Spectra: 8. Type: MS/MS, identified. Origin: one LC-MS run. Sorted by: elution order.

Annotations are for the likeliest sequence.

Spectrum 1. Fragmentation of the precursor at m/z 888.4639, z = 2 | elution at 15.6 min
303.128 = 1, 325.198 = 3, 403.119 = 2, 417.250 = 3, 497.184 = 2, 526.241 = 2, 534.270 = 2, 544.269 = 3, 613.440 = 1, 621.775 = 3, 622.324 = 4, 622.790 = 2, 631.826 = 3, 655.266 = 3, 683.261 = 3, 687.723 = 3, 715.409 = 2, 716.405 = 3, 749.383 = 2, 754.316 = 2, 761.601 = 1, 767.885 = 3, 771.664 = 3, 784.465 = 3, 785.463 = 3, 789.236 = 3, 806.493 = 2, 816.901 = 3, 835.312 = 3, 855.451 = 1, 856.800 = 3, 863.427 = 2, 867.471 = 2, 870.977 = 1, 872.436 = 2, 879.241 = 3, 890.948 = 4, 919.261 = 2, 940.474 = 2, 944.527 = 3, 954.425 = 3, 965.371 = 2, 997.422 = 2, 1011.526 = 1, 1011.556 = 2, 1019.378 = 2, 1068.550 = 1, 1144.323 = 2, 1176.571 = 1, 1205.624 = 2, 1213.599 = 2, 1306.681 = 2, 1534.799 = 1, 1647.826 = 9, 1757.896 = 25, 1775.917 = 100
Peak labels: 417.250 -> y_3; 1011.526 -> y_9; 1068.550 -> y_10; 1205.624 -> y_11; 1306.681 -> y_12; 1534.799 -> y_14; 767.885 -> y_14 2+; 1647.826 -> y_15; 1213.599 -> b_12-NH3; 1775.917 -> prec
Putative peptide: QIVETHGGTVHAENRK (0.90)

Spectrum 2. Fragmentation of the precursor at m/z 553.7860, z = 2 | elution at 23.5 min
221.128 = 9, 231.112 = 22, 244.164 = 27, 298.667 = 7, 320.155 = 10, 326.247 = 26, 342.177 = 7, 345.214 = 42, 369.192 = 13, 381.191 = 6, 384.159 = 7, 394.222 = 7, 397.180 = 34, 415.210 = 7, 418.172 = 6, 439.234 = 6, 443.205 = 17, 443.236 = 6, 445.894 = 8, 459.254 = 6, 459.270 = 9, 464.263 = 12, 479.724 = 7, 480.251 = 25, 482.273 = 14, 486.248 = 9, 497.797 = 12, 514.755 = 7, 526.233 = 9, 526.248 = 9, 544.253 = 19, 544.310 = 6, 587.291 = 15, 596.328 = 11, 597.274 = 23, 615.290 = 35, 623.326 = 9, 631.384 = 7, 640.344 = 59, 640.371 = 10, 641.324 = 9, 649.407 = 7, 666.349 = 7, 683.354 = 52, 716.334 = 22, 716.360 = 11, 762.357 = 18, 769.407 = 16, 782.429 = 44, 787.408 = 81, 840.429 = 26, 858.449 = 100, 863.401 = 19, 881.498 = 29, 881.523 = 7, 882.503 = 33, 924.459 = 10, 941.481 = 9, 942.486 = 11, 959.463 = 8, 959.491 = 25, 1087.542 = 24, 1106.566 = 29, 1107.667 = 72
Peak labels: 244.164 -> y_2; 345.214 -> y_3; 482.273 -> y_4; 640.344 -> y_6; 787.408 -> y_7; 858.449 -> y_8; 959.491 -> y_9; 480.251 -> y_9 2+; 320.155 -> b_3; 762.357 -> b_7; 863.401 -> b_8; 464.263 -> y_4-H2O; 623.326 -> y_6-NH3; 769.407 -> y_7-H2O; 840.429 -> y_8-H2O; 941.481 -> y_9-H2O; 231.112 -> b_2-H2O; 221.128 -> a_2; 1106.566 -> prec; 397.180 -> internal-SAHT; 443.205 -> internal-FSAH
Putative peptide: FTAFSAHTPK (0.99)
Further peaks fit a co-eluting peptide: LIVVSHGVAGR (2+, m/z 554.34): 459.270 -> y_5; 596.328 -> y_6; 649.407 -> b_6; 782.429 -> y_8; 881.498 -> y_9

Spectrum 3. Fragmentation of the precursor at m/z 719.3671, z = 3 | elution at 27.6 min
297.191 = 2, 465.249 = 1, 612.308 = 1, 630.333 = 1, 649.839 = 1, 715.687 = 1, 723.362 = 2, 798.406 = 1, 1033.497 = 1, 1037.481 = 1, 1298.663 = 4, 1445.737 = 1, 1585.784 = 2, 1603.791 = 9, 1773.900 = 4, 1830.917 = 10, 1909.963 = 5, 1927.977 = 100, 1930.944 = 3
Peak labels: 1298.663 -> y_12; 649.839 -> y_12 2+; 1445.737 -> y_13; 723.362 -> y_13 2+; 1603.791 -> y_15; 1773.900 -> y_17; 1830.917 -> y_18; 1927.977 -> y_19; 1585.784 -> y_15-H2O; 1909.963 -> y_19-H2O
Putative peptide: VEPGGLGTFPAEEPKKDDAAK (0.90)

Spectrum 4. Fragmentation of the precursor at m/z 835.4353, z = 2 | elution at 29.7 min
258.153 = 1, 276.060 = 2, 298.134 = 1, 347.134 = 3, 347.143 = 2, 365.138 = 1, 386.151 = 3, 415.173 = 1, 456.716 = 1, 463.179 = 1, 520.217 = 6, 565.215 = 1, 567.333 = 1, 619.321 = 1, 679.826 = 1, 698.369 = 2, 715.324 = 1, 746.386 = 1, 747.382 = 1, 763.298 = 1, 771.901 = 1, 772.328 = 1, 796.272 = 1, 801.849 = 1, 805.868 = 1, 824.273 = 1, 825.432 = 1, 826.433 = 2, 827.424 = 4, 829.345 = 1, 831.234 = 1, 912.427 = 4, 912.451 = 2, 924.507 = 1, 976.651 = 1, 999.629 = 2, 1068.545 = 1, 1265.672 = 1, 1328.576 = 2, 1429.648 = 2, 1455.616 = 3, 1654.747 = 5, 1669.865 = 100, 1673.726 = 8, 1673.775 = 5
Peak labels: 520.217 -> y_4; 746.386 -> y_6; 567.333 -> b_7; 1265.672 -> b_13; 826.433 -> prec-H2O 2+; 1669.865 -> prec
Putative peptide: KPVGGGAEEVLLDEEK (0.90)

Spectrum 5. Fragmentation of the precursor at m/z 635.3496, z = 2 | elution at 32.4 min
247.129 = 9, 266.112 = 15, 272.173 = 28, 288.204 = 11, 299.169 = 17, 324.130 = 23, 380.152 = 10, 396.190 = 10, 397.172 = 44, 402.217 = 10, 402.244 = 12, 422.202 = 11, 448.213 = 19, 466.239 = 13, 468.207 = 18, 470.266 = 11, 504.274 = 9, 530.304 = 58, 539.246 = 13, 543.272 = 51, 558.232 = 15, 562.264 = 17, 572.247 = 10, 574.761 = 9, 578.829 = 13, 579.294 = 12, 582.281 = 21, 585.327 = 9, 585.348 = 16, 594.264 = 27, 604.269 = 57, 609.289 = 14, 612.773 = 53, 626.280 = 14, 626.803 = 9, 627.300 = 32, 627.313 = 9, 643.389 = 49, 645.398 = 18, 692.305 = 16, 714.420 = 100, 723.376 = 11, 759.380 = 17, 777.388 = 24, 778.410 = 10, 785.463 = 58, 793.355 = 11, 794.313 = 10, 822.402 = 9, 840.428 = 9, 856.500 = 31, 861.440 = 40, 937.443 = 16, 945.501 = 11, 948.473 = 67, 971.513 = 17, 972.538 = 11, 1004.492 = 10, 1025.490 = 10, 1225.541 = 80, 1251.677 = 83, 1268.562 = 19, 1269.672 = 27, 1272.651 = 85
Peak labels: 402.244 -> y_3; 530.304 -> y_5; 643.389 -> y_6; 714.420 -> y_7; 785.463 -> y_8; 856.500 -> y_9; 971.513 -> y_10; 299.169 -> b_3; 627.313 -> b_7; 396.190 -> b_4-H2O; 397.172 -> b_4-NH3; 468.207 -> b_5-NH3; 539.246 -> b_6-NH3; 609.289 -> b_7-H2O; 723.376 -> b_8-NH3
Putative peptide: QGLDAAALGAQVR (0.99)

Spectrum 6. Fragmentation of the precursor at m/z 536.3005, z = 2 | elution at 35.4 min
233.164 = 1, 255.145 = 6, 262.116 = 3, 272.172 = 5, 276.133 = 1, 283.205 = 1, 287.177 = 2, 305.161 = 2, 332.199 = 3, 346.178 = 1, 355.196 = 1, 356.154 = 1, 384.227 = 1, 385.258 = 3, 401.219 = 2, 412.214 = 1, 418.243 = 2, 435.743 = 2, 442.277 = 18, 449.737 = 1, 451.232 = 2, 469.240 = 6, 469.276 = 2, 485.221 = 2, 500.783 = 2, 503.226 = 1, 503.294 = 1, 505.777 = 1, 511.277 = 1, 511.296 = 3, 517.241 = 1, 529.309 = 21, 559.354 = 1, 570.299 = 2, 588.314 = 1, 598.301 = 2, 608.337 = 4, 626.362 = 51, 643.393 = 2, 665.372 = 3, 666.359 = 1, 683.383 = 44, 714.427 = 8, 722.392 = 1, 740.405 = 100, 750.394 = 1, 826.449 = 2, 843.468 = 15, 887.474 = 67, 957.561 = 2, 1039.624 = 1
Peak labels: 272.172 -> y_2; 385.258 -> y_3; 442.277 -> y_4; 529.309 -> y_5; 626.362 -> y_6; 683.383 -> y_7; 740.405 -> y_8; 887.474 -> y_9; 500.783 -> y_10 2+; 332.199 -> b_3; 255.145 -> y_2-NH3; 511.296 -> y_5-H2O; 665.372 -> y_7-H2O; 666.359 -> y_7-NH3; 722.392 -> y_8-H2O; 355.196 -> internal-PSGL
Putative peptide: ALFGGPSGLPR (0.99)

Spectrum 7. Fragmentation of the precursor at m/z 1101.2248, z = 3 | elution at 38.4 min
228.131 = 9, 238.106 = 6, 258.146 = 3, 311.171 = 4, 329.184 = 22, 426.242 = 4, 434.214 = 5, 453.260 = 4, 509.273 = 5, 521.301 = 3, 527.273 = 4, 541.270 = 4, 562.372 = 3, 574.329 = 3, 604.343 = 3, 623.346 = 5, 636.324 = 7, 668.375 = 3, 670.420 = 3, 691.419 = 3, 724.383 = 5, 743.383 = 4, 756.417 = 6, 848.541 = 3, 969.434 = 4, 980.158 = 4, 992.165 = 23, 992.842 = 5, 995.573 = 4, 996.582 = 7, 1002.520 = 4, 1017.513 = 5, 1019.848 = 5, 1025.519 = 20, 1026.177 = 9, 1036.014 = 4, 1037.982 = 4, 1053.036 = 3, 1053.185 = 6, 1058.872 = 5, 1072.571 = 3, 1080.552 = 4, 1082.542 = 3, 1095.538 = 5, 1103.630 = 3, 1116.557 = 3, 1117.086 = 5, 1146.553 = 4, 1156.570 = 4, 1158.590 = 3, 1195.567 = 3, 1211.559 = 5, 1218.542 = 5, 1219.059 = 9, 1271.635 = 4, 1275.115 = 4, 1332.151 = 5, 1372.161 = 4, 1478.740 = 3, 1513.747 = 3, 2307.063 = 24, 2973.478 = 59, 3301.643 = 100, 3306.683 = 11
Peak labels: 541.270 -> y_5; 2307.063 -> y_25; 1218.542 -> y_26 2+; 1275.115 -> y_27 2+; 2973.478 -> y_31; 228.131 -> b_3; 329.184 -> b_4; 426.242 -> b_5; 527.273 -> b_6; 995.573 -> b_10; 1080.552 -> b_23 2+; 1478.740 -> y_31-NH3 2+; 311.171 -> b_4-H2O; 509.273 -> b_6-H2O; 848.541 -> b_9-H2O; 1036.014 -> b_22-H2O 2+; 1095.538 -> prec-NH3 3+; 3301.643 -> prec
Putative peptide: GAVTPTLLLEPHMANTGGGDVGAASASALTAHEGK (0.90)

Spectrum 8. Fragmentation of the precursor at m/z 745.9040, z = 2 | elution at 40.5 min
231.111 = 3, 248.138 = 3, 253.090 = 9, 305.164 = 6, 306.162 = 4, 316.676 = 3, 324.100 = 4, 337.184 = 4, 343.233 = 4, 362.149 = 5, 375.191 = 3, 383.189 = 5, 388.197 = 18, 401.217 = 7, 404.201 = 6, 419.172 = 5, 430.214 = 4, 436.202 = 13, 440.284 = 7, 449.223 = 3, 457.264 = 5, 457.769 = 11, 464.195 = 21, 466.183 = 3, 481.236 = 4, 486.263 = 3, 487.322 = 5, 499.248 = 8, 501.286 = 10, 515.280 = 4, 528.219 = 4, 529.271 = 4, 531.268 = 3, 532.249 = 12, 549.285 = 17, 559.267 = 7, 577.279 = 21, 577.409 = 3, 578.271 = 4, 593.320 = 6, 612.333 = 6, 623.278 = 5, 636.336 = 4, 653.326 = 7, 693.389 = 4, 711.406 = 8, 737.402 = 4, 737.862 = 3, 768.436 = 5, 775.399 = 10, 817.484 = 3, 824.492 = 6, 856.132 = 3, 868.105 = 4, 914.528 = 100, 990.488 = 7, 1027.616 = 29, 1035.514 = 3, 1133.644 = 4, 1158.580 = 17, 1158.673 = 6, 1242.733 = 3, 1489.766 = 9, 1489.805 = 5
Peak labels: 487.322 -> y_5; 817.484 -> y_9; 914.528 -> y_10; 457.769 -> y_10 2+; 1027.616 -> y_11; 464.195 -> b_5; 577.279 -> b_6; 559.267 -> b_6-H2O; 436.202 -> a_5; 549.285 -> a_6; 449.223 -> internal-GFML; 499.248 -> internal-PTASAA
Putative peptide: GAGFMLPTASAAIVGK (0.90)

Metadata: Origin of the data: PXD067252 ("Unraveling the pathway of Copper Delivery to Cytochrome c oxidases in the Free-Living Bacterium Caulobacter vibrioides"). Organism(s): Caulobacter vibrioides NA1000. Sample details: strain: NA1000; material: whole cells. Digestion enzyme: trypsin. Data were collected on timsTOF Pro.